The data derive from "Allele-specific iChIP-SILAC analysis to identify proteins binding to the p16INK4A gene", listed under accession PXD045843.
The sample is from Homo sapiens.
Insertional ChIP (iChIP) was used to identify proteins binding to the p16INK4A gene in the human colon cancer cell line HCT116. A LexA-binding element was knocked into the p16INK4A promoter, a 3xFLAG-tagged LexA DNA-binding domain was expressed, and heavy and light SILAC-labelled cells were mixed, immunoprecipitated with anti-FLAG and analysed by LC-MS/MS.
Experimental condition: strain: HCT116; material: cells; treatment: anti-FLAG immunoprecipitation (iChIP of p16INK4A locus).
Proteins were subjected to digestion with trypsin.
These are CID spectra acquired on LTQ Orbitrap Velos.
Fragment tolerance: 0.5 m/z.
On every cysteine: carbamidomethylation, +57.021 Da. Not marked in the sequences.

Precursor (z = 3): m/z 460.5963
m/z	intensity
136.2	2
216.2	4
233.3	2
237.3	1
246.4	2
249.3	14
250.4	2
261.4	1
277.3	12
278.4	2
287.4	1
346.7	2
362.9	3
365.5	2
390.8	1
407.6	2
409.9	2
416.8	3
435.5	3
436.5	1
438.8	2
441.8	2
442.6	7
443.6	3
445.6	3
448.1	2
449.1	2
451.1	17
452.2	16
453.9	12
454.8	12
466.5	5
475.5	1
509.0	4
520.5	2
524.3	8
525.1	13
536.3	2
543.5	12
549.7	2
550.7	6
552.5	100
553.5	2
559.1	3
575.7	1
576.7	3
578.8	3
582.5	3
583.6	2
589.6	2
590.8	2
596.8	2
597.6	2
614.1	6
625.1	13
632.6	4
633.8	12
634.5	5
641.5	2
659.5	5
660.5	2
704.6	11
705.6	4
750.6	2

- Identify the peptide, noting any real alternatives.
  LYSLALHPNAFK(+6.02), confident, 99%

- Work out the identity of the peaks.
  249.3 -> a2, 277.3 -> b2, 416.8 -> y7^2, 454.8 -> parent-H2O^3, 509.0 -> y9^2, 543.5 -> y10-H2O^2, 552.5 -> y10^2, 582.5 -> y5, 625.1 -> y11-H2O^2, 633.8 -> y11^2

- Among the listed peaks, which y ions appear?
  y5, y7, y9, y10 and y11.

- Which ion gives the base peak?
  The peak at m/z 552.5 belongs to y10^2, i.e. the last 10 residues (SLALHPNAFK), charge 2+.

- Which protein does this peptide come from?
  DNA-dependent protein kinase catalytic subunit (PRKDC, P78527), residues 1063 to 1074.